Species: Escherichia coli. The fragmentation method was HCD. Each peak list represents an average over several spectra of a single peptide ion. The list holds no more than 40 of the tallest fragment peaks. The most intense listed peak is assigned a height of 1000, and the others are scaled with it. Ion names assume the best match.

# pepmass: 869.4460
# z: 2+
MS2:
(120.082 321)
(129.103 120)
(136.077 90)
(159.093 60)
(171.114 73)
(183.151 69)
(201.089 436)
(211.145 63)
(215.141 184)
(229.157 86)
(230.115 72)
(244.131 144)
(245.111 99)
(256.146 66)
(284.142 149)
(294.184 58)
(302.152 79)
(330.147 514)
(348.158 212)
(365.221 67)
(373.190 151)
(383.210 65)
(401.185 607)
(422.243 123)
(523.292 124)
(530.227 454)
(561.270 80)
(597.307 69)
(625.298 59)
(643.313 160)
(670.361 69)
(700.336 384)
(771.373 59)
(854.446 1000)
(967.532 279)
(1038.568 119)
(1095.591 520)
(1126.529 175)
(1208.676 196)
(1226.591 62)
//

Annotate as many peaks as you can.
mz,ion
294.18,y2
365.22,y3
422.24,y4
523.29,y5
670.36,y6
854.45,y8
967.53,y9
1038.57,y10
1095.59,y11
1208.68,y12
330.15,b3
401.19,b4
530.23,b5
643.31,b6
700.34,b7
771.37,b8
129.10,y1-H2O
625.30,b6-H2O
302.15,a3
373.19,a4
171.11,internal-LG
183.15,internal-LP-CO
201.09,internal-AE
211.15,internal-LP
230.12,internal-TGA
348.16,internal-FAE
561.27,internal-PSFTGA
120.08,imm(F)

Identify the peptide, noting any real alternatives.
Q(pyro)AFAELGALPSFTGAFK (0.99)

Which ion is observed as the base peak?
The ion observed at m/z 854.446 is y8. It represents the last 8 residues (PSFTGAFK), charge 1+.

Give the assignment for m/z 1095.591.
At m/z 1095.591: y11, corresponding to the last 11 residues (GALPSFTGAFK), charge 1+.

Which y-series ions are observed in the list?
y2, y3, y4, y5, y6, y8, y9, y10, y11 and y12.

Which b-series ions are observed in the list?
b3, b4, b5, b6, b7 and b8.